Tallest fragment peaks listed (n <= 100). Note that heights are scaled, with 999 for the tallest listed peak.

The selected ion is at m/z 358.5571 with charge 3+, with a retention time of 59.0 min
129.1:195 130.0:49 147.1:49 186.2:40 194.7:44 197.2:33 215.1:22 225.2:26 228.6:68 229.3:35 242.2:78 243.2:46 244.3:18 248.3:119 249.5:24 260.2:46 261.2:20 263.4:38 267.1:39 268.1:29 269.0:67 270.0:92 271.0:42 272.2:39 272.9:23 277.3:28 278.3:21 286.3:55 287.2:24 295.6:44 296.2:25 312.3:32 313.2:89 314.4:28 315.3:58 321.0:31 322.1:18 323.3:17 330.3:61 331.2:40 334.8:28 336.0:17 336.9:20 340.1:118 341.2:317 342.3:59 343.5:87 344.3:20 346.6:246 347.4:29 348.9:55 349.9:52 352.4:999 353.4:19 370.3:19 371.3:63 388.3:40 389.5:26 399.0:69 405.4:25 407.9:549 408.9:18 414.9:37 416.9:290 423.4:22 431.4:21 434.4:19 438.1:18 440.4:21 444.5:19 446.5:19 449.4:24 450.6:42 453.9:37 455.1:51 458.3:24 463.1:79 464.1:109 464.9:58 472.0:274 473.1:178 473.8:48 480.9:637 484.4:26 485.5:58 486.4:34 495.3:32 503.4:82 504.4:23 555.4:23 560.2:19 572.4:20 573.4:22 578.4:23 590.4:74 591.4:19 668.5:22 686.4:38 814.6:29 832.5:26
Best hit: LKELSDKIK (prob. 99%)
Molecular formula: C48H88N12O15
Matched intensity: 47%
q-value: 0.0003
Observed mass: 1072.649 Da
Peak annotations:
y6++ 352.4
y8++ 480.9
b7++ 407.9
y7++ 416.9
y8-H2O++ 472.0
y1-H2O 129.1
b8++ 464.1
y4 503.4
y5 590.4
y1 147.1
y2 260.2
y3 388.3
b4 484.4
y7 832.5
y4 M+1 504.4
y5 M+1 591.4

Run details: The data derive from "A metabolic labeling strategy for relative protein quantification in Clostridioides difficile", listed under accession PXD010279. Sample species: Clostridioides difficile 630. Recorded for this sample: strain: 630Δerm; material: cells; extract: cytosolic protein fraction; medium: brain heart infusion (BHI) complex medium; time: late exponential phase; internal standard: 15N-labelled cells grown on 15N-CDCM. Protease: trypsin. Fragmentation: CID; instrument: LTQ Orbitrap Velos. The fragment scans are low resolution (about ±0.5 m/z).